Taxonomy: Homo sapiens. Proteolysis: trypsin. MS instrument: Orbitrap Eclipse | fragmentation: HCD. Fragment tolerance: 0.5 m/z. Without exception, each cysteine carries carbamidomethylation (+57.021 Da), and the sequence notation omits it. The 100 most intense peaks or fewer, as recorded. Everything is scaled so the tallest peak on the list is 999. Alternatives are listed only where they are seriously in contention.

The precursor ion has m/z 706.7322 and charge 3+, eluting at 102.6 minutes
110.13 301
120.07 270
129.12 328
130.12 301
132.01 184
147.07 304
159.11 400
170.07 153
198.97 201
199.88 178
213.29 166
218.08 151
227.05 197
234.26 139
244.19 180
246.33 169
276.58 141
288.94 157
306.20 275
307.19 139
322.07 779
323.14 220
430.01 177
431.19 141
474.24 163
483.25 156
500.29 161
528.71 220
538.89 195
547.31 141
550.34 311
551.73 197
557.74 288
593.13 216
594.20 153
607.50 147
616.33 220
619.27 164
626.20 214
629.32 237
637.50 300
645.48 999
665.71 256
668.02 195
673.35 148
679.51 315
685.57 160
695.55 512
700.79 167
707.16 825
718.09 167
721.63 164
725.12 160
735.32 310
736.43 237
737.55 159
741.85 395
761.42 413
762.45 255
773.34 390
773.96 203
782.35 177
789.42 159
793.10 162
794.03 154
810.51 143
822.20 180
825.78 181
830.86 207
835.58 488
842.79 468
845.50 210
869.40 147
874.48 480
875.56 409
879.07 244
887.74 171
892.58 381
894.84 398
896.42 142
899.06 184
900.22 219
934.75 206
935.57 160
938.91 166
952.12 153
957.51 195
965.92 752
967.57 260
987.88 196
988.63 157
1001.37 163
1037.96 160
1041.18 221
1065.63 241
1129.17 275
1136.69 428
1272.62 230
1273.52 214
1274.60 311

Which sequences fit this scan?
IAHLDLKPENILVDESLAK
Assignment confidence: firm

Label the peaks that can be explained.
y(17)+++ at 645.48, b(3) at 322.07, y(8) at 874.48, y(15)++ at 842.79, y(7) at 761.42, b(16)++ at 894.84, y(1)-H2O at 129.12, b(12)++ at 679.51, b(5) at 550.34, y(1) at 147.07, Imm-H at 110.13, y(17)++ at 967.57, y(7) isotope at 762.45, y(11)++ at 616.33, y(16)++ at 899.06, precursor-H2O+++ at 700.79, b(9)-H2O++ at 500.29, y(2) at 218.08, y(5) at 547.31

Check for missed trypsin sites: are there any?
It has none.

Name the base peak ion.
Peak m/z 645.48 -> y(17)+++: the last 17 residues (HLDLKPENILVDESLAK), charge 3+.

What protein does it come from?
Triple functional domain protein (TRIO, O75962), residues 2911 to 2929.